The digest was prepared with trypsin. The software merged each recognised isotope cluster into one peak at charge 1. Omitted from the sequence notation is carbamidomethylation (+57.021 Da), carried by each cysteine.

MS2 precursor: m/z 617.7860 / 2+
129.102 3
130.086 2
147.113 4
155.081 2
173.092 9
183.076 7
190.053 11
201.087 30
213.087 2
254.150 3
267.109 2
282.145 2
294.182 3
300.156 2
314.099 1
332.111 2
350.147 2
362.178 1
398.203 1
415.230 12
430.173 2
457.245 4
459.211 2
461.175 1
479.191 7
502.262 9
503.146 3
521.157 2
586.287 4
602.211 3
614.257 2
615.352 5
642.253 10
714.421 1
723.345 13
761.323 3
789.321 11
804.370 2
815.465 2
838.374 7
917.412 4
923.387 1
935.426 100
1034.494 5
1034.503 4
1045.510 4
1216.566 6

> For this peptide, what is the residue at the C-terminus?
It is lysine (K).

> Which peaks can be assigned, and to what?
y1 +K (147.113) | y2 +F (294.182) | y3 +Y (457.245) | y4 +E (586.287) | y5 +H (723.345) | y5²⁺ (362.178) | y6 +D (838.374) | y7 +P (935.426) | y8 +V (1034.494) | b2 +EA (201.087) | b3 +V (300.156) | y1-H2O (129.102) | y1-NH3 (130.086) | y7-H2O (917.412) | y7-H2O²⁺ (459.211) | b2-H2O (183.076) | b3-H2O (282.145) | b8-H2O (923.387) | a2 (173.092) | internal-PD (213.087) | internal-HE (267.109) | internal-PDH (350.147) | internal-HEY (430.173) | internal-PDHE (479.191) | internal-PDHEY (642.253) | internal-PDHEYF (789.321)

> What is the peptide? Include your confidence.
EAVPDHEYFK
Estimated confidence: 90%
Lower-ranked matches: -

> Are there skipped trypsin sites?
No.

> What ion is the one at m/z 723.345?
m/z 723.345 is labelled y5, which refers to the last 5 residues (HEYFK), charge 1+.

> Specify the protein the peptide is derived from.
Translin (LOC113504096, A0A7E5WPC1, Trichoplusia ni), residues 79 to 88.

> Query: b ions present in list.
b2 and b3.